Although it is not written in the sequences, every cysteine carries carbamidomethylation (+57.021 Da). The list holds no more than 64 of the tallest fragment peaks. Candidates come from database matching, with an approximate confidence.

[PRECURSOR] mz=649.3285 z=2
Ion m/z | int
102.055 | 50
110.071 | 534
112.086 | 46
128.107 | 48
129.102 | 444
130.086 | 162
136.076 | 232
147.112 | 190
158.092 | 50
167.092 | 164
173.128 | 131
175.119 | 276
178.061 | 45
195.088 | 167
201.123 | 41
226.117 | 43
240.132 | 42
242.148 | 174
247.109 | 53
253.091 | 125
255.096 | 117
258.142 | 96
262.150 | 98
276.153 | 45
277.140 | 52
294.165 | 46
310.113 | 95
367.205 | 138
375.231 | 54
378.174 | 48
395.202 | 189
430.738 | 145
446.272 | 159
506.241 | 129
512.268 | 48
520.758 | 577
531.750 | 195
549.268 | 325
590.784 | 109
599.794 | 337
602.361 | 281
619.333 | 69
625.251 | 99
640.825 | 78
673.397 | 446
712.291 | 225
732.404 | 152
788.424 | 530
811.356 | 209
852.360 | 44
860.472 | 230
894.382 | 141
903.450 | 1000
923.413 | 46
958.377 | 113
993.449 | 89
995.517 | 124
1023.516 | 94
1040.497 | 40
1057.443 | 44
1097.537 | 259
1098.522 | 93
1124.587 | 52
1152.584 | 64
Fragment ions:
mz,ion
110.07,H immonium
112.09,R-NH3 immonium
158.09,y1-NH3
167.09,int(GH-CO)
173.13,a2
175.12,y1
195.09,int(GH)
201.12,b2
240.13,b3-H2O
253.09,int(HD)
258.14,b3
262.15,y2
310.11,int(GHD)
367.21,a4
375.23,y3
395.20,b4
446.27,y4
520.76,y10^2+
549.27,y11^2+
590.78,y12-H2O^2+
599.79,y12^2+
602.36,y6
625.25,b6
673.40,y7
788.42,y8
903.45,y9
923.41,b10
1040.50,y10
1097.54,y11
Possible identities:
- VTGHDDAGVALSR | 0.99
PTMs: none | Precursor error: +0.2 ppm | Protein: HUGT (MEDL_42538, A0A8S3T7P7) | Protein positions: 496-508 | Precursor neutral mass: 1296.642 Da | Order taken from the database: G8-V9

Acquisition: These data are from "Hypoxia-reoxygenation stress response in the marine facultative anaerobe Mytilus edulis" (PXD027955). Taxonomy: Mytilus edulis. Sample conditions: material: digestive gland mitochondria; extract: phosphoprotein enrichment; treatment: hypoxia-reoxygenation (10 min anoxia, 15 min reoxygenation). Enzyme used for proteolysis: trypsin. Run on Q Exactive.